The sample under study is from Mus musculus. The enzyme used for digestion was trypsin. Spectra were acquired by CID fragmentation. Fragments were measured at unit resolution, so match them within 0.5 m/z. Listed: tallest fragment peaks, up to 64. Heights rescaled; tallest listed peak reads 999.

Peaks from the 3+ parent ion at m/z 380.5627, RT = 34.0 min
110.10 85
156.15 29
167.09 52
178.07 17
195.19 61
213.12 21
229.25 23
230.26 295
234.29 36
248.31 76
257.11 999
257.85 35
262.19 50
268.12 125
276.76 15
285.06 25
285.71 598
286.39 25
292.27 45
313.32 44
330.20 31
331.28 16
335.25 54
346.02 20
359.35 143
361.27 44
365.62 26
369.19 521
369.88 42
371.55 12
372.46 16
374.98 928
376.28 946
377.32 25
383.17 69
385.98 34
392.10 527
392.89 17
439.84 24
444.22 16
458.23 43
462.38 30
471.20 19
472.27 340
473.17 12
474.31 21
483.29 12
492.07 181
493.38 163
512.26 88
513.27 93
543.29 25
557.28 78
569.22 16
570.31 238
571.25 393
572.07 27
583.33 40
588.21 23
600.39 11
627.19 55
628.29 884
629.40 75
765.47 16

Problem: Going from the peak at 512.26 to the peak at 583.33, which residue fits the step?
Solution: The match is alanine (A): gap 71.07, residue mass 71.04.

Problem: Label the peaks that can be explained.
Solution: y2 +SR 262.19; y4 +HL 512.26; y4 2+ 257.11; y5 +A 583.33; y5 2+ 292.27; b1 +[TMT6plex]-E 359.35; b2 +V 458.23; b3 +V 557.28; b4 +A 628.29; b6 2+ +HL 439.84; immonium H 110.10; b4 isotope 629.40

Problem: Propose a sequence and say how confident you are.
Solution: [TMT6plex]-EVVAHLSR (confidence 99%)

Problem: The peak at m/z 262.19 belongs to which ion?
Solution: The signal at m/z 262.19 corresponds to y2, namely the last 2 residues (SR), charge 1+.

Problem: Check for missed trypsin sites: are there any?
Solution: Count: 0.

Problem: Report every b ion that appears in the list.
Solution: b1, b2, b3, b4 and b6.